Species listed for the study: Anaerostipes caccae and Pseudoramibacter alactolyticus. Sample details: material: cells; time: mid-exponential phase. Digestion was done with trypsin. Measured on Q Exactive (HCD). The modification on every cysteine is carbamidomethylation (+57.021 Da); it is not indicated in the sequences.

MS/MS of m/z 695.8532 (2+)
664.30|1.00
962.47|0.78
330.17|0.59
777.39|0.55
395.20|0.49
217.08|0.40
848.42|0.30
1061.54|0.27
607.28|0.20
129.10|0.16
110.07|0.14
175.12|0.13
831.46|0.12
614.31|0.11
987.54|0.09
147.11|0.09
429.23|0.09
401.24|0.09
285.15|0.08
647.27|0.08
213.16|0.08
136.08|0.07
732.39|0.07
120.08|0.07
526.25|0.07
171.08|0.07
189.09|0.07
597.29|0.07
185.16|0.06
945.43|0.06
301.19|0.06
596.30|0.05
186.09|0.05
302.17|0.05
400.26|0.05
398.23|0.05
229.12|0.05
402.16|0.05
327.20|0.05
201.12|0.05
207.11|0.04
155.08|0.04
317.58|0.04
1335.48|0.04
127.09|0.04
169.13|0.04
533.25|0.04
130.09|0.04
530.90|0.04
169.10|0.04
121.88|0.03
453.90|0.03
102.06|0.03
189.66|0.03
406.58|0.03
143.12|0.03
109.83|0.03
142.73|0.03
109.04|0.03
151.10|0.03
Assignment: TDLVNAIGPDGYR
Est. probability: 0.99
Chemical formula: C60H95N17O21
Precursor error: +2.2 ppm
Bonds covered: 9 of 12
Taxon: Pseudoramibacter alactolyticus
Neutral mass: 1389.692 Da
Residues whose order the peaks leave open: T1-D2, P9-D10, G11-Y12
Peaks accounted for: y(6) at 664.30, y(9) at 962.47, b(3) at 330.17, y(7) at 777.39, y(3) at 395.20, b(2) at 217.08, y(8) at 848.42, y(10) at 1061.54, y(5) at 607.28, y(1) at 175.12, b(6) at 614.31, b(4) at 429.23, a(4) at 401.24, internal VNA at 285.15, internal LV at 213.16, immonium Y at 136.08, b(5)-17 at 526.25, a(2) at 189.09, b(6)-17 at 597.29, internal LV-28 at 185.16, b(6)-18 at 596.30, internal NA at 186.09, a(3) at 302.17, internal DL at 229.12, internal LVN at 327.20, internal DL-28 at 201.12, internal GP at 155.08, internal GP-28 at 127.09